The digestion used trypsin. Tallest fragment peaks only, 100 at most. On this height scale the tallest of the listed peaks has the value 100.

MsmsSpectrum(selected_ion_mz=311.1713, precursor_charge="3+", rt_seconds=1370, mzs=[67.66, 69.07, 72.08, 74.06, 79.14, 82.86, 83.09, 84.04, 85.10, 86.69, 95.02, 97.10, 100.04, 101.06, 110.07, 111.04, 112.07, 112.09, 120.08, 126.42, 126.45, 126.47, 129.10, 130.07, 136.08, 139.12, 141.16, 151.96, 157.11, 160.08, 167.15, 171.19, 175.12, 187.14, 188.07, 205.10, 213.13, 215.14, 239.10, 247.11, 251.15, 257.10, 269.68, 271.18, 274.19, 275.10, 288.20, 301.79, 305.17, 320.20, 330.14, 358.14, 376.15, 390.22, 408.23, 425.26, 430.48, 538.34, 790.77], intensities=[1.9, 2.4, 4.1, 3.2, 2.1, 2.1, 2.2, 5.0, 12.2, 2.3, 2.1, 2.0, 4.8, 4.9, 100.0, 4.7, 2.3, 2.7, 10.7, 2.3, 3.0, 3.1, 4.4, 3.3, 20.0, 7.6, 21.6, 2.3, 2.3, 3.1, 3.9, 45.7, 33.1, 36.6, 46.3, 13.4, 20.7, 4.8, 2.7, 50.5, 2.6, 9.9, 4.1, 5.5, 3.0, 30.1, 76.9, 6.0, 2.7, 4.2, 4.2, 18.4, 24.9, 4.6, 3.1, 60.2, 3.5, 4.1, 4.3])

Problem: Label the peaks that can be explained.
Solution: y1 175.12, y2 288.20, y3 425.26, y3++ 213.13, y4 538.34, y4++ 269.68, y5++ 320.20, y1-H2O 157.11, y2-NH3 271.18, y3-NH3 408.23, b2-H2O 275.10, b3-H2O 376.15, p-H2O+++ 305.17, internal-TL-CO 187.14, internal-TL 215.14, internal-LH 251.15, immonium T 74.06, immonium H 110.07, immonium R-NH3 112.09, immonium Y 136.08

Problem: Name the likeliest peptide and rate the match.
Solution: [+42.0106]-SYTLHLR
Probability: 0.99